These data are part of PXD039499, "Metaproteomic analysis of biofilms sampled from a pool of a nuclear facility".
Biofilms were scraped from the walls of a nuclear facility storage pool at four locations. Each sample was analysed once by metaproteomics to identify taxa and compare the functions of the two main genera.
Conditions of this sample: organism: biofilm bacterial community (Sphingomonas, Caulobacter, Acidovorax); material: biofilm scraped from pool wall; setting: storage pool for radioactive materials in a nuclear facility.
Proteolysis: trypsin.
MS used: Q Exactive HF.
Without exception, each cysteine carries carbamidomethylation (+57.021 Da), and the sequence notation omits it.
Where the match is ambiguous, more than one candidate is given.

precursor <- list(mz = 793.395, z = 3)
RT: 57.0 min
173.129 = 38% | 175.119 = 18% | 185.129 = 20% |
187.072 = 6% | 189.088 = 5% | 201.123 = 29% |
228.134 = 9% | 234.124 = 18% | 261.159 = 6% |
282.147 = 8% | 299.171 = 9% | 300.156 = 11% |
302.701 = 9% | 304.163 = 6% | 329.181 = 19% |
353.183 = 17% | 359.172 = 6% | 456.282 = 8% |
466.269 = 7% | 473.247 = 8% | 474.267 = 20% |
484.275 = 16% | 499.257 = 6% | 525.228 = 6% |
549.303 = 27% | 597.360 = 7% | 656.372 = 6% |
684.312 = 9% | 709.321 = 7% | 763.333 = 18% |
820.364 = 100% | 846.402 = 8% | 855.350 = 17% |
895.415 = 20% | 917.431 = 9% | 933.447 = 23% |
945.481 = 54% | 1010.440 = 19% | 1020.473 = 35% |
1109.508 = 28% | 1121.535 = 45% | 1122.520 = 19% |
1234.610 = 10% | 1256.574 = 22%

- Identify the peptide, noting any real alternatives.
  EGLALINGTQM[Oxidation]ITSLGCEAVER - high, 99%

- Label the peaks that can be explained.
  173.129 int. SL-CO, 175.119 y1, 185.129 int. LA, 187.072 b2, 189.088 int. TS, 201.123 int. SL, 228.134 int. IN, 282.147 b3-H2O, 300.156 b3, 304.163 y2, 353.183 b4-H2O, 456.282 a5, 466.269 b5-H2O, 474.267 y4, 484.275 b5, 597.360 b6, 763.333 y6, 820.364 y7, 933.447 y8, 1020.473 y9, 1121.535 y10, 1234.610 y11

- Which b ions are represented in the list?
  b2, b3, b5 and b6.

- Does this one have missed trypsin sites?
  None present.